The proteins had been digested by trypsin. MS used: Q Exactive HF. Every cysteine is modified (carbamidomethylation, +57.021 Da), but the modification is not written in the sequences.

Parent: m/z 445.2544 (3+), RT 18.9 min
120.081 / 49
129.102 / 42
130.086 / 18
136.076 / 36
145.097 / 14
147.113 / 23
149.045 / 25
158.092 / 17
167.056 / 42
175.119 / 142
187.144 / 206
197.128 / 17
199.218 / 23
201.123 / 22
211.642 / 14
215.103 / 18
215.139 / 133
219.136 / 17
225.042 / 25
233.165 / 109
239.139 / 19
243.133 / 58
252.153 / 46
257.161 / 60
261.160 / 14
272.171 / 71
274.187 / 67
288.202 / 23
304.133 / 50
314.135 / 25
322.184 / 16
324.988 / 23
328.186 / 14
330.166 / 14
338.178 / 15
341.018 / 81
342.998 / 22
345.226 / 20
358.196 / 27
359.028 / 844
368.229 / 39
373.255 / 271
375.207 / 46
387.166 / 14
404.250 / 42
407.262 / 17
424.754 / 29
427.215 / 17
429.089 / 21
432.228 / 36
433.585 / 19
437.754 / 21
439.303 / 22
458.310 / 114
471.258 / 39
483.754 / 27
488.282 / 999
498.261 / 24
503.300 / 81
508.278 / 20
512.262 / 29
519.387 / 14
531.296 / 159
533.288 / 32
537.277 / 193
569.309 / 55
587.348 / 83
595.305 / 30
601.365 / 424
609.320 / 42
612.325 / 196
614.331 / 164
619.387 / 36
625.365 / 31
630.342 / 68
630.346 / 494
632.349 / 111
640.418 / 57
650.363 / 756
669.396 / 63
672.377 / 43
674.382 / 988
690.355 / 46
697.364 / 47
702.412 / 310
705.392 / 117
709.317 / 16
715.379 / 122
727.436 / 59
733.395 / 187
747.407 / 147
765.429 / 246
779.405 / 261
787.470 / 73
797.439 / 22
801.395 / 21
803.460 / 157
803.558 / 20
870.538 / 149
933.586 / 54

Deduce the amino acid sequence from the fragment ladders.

From precursor m/z 445.2544 and charge 3+, the neutral mass comes to 1332.741 Da.

y ladder from the C-terminus, baseline water + proton = 19.018:
y1 175.119: +156.101 = R
y2 274.187: +99.068 = V
y3 373.255: +99.068 = V
y4 488.282: +115.027 = D
y5 601.365: +113.083 = L/I
y6 702.412: +101.047 = T
y7 803.460: +101.048 = T
Beyond the last y ion, up to the whole peptide (MH+): 530.29 = a gap that this step does not resolve

From the N-terminus, the b series, with one proton (1.007) as its origin:
b? 375.207: +374.200 = a gap that this step does not resolve
b? 432.228: +57.021 = G
b? 531.296: +99.068 = V
b? 632.349: +101.053 = T
b? 733.395: +101.046 = T

The steps fix <374.200>GVTTLDVVR, where a mass stands for residues that they leave open. I and L are not distinguished.

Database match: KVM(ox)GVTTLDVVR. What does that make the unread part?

KVM(ox) weighs 374.199, for the gap of 374.200.
Whole peptide: calculated 1332.744 Da, measured 1332.741.

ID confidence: 99%
Marked peaks: 175.119 [y1], 274.187 [y2], 373.255 [y3], 488.282 [y4], 601.365 [y5], 702.412 [y6], 803.460 [y7], 375.207 [b3], 432.228 [b4], 531.296 [b5], 632.349 [b6], 733.395 [b7], 158.092 [y1-NH3], 257.161 [y2-NH3], 471.258 [y4-NH3], 368.229 [b4-CH4SO], 614.331 [b6-H2O], 669.396 [b7-CH4SO], 715.379 [b7-H2O], 358.196 [b7-H2O++], 503.300 [a5], 705.392 [a7], 304.133 [int(VM(ox)G)], 328.186 [int(LDV)], 330.166 [int(TLD)]